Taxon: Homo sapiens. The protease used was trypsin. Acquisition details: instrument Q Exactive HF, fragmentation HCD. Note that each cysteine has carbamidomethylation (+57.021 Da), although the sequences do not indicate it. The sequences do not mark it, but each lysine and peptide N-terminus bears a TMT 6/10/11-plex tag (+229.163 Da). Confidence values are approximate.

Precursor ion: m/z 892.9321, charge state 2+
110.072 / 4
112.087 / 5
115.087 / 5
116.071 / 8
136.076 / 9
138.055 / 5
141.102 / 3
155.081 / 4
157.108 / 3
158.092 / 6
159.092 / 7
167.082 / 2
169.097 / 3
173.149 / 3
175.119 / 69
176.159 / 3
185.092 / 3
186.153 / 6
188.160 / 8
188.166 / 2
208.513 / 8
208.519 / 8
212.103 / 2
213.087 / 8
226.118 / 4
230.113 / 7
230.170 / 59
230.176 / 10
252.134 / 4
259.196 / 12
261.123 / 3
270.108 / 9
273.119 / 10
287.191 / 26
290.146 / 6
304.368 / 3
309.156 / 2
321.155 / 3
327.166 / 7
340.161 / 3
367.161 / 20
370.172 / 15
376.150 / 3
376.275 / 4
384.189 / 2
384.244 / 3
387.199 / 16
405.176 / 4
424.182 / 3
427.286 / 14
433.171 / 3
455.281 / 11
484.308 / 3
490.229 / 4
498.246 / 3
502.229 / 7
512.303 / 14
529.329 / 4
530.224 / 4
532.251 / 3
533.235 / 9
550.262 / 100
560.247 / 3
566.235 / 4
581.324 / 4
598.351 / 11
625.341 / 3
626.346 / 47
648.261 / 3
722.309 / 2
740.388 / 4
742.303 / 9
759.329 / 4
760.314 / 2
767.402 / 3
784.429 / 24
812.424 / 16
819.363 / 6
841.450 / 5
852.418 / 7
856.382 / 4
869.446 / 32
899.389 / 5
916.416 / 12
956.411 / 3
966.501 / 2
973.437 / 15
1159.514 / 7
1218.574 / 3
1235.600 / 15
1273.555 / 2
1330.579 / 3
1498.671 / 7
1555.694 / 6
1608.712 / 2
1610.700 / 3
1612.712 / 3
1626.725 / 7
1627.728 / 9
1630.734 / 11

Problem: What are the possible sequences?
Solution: GPAGNWGPPGDYPDR - confident

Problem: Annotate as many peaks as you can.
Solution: {"175.119": "y1", "290.146": "y2", "387.199": "y3", "550.262": "y4", "722.309": "y6", "819.363": "y7", "916.416": "y8", "973.437": "y9", "1159.514": "y10", "1273.555": "y11", "1330.579": "y12", "1498.671": "y14", "287.191": "b1", "384.244": "b2", "455.281": "b3", "512.303": "b4", "626.346": "b5", "812.424": "b6", "869.446": "b7", "966.501": "b8", "1235.600": "b11", "157.108": "y1-18", "158.092": "y1-17", "273.119": "y2-17", "370.172": "y3-17", "532.251": "y4-18", "533.235": "y4-17", "648.261": "y5-17", "899.389": "y8-17", "956.411": "y9-17", "852.418": "b7-17", "1218.574": "b11-17", "259.196": "a1", "427.286": "a3", "484.308": "a4", "598.351": "a5", "784.429": "a6", "841.450": "a7", "141.102": "internal PA-28", "155.081": "internal GP", "169.097": "internal PA", "185.092": "internal PD-28", "213.087": "internal PD", "226.118": "internal PAG", "252.134": "internal GPP", "261.123": "internal YP", "270.108": "internal PGD", "309.156": "internal GPPG", "340.161": "internal PAGN", "367.161": "internal PPGD", "376.150": "internal DYP", "433.171": "internal PGDY", "530.224": "internal PPGDY", "112.087": "immonium R-17", "136.076": "immonium Y", "159.092": "immonium W", "230.170": "whole tag"}

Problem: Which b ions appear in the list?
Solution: b1, b2, b3, b4, b5, b6, b7, b8 and b11.

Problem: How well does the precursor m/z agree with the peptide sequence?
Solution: The calculated m/z equals 892.9313; accordingly, the error equals +0.9 ppm.

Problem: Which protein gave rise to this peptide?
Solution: Protein PRRC2A (PRRC2A, P48634), residues 418 to 432.